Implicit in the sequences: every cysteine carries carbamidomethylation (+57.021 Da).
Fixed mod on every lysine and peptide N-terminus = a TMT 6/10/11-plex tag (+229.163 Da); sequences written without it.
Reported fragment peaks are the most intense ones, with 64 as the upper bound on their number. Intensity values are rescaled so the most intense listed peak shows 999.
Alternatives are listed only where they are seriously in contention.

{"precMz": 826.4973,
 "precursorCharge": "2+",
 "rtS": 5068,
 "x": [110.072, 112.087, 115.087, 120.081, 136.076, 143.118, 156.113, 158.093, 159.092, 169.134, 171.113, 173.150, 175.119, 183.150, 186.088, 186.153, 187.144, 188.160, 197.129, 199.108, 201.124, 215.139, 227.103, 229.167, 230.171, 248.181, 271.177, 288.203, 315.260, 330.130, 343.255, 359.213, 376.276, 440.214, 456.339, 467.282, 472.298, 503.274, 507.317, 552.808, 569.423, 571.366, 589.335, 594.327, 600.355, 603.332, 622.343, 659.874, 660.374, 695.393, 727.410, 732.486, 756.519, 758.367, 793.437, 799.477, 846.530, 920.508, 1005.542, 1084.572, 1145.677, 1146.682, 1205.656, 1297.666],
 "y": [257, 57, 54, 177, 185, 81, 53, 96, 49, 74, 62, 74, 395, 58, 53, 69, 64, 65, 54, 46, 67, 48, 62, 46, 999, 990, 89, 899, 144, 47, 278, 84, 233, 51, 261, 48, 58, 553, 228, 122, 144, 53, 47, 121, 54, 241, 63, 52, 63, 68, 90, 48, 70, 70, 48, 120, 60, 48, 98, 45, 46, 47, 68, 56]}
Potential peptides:
1. LLLYNALDMK 0.99
Elemental formula: C71[13C]8H132N14[15N]2O19S
Cleavages seen: 8 of 9
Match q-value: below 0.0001
Interpreted peaks: 136.08: Imm-Y, 230.17: tag ion, 315.26: a1, 343.26: b1, 376.28: y1, 456.34: b2, 507.32: y2, 569.42: b3, 622.34: y3, 732.49: b4, 846.53: b5, 920.51: y6, 1145.68: b8, 1146.68: b8 13C

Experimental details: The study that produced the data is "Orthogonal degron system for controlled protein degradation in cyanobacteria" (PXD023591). This one is from Synechococcus elongatus PCC 7942 = FACHB-805. Conditions of this sample: strain: PCC 7942; method: TMT labelling, nanoLC-MS/MS Q Exactive HF-X, HCD DDA; mixed conditions: uninduced, 2 h induced, 4 h induced degron system (3 replicates each). Digestion: trypsin.